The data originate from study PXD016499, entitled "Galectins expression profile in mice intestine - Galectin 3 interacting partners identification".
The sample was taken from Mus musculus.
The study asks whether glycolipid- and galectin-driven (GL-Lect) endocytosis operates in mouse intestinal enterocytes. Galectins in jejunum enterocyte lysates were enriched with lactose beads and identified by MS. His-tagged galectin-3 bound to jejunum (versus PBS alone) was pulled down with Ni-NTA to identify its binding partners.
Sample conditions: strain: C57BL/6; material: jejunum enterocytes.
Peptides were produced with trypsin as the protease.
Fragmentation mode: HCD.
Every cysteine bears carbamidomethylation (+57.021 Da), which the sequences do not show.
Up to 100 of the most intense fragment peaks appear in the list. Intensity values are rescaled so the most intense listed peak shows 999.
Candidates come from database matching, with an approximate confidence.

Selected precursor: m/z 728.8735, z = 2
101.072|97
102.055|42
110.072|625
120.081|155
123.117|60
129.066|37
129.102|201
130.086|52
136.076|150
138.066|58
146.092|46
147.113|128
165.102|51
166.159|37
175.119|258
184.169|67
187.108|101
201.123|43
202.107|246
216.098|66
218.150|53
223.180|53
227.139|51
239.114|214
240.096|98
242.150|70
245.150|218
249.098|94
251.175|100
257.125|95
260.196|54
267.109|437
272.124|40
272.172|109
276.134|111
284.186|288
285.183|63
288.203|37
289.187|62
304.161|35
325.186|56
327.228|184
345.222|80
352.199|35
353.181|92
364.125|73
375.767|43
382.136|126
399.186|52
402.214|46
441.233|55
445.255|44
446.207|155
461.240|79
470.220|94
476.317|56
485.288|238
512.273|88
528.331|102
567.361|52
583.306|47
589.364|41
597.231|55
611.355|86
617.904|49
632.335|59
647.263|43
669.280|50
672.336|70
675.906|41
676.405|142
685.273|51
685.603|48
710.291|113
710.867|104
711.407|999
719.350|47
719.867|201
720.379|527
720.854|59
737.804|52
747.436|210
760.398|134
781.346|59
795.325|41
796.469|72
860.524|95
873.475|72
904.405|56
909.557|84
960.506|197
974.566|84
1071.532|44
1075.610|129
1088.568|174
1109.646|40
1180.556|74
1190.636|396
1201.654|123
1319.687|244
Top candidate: HEDTNLASSTLLR
How sure: 85%
Could also be: HEDTNLASSTILR (10%)
These differ only by I and L, which have the same mass.
PTMs: none
Formula: C60H101N19O23
Monoisotopic mass: 1455.7318 Da
Cleavages seen: 10 of 12
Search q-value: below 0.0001
Neutral mass: 1455.732 Da
Order taken from the database: S9-L11
Marked peaks (first sequence): 175.119 [y1 +R], 288.203 [y2 +L], 589.364 [y5 +STL], 676.405 [y6 +S], 747.436 [y7 +A], 860.524 [y8 +L], 974.566 [y9 +N], 1075.610 [y10 +T], 1190.636 [y11 +D], 1319.687 [y12 +E], 267.109 [b2 +HE], 382.136 [b3 +D], 597.231 [b5 +TN], 781.346 [b7 +LA], 249.098 [b2-18], 364.125 [b3-18], 239.114 [a2], 719.867 [parent-18^2], 102.055 [Imm-E], 110.072 [Imm-H]